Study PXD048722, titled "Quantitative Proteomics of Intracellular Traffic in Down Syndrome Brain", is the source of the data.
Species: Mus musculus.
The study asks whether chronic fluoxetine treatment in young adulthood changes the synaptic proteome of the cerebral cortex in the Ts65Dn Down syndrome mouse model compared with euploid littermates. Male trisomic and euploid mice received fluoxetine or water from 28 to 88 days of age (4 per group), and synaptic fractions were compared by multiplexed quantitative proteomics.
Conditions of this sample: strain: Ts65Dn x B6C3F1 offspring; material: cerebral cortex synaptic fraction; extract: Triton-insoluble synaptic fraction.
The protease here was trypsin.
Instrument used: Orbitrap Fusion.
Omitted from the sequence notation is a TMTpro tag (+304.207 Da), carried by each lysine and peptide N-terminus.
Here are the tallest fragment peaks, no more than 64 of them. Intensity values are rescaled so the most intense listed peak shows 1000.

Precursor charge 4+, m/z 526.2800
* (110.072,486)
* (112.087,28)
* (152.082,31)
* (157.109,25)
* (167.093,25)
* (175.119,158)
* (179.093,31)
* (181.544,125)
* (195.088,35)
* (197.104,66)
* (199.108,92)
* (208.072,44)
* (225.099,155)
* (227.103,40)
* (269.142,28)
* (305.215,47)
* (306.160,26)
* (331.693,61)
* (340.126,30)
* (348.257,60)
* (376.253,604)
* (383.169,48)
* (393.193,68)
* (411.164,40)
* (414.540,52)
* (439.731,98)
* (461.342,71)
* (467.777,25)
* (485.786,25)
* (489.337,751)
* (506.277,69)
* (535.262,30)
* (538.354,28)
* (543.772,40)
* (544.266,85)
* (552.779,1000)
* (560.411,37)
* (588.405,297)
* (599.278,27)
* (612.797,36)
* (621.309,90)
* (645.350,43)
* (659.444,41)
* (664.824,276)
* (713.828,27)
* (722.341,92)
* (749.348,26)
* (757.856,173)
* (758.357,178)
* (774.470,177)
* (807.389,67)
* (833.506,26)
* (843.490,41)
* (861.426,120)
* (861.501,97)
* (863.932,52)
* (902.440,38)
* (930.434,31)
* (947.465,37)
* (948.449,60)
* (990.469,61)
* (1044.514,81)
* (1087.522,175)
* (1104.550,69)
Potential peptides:
- ALVADSHPESERISMR [99%]
Mods: only the fixed ones
Precursor error: -0.1 ppm
Share of listed intensity explained: 90%
Cleavages seen: 13 of 15
From protein: Spectrin beta chain, non-erythrocytic 1 (Sptbn1, Q62261)
Protein's organism: Mus musculus
Stretches of unproven order: P8-E9, S10-E11
Marked peaks: 175.119: y1 | 306.160: y2 | 393.193: y3 | 506.277: y4 | 331.693: y5++ | 439.731: y7++ | 1104.550: y9 | 552.779: y9++ | 621.309: y10++ | 414.540: y10+++ | 664.824: y11++ | 722.341: y12++ | 757.856: y13++ | 807.389: y14++ | 863.932: y15++ | 376.253: b1 | 489.337: b2 | 588.405: b3 | 659.444: b4 | 774.470: b5 | 861.501: b6 | 157.109: y1-H2O | 645.350: y5-NH3 | 861.426: y7-NH3 | 990.469: y8-NH3 | 1087.522: y9-NH3 | 543.772: y9-H2O++ | 544.266: y9-NH3++ | 612.797: y10-NH3++ | 713.828: y12-NH3++ | 749.348: y13-NH3++ | 843.490: b6-H2O | 348.257: a1 | 461.342: a2 | 560.411: a3 | 833.506: a6 | 197.104: int SH-CO | 199.108: int PE-CO | 225.099: int SH | 227.103: int PE | 340.126: int DSH | 411.164: int ADSH | 599.278: int PESER | 110.072: Imm-H | 112.087: Imm-R-NH3 | 305.215: tag ion | 758.357: y13++ iso1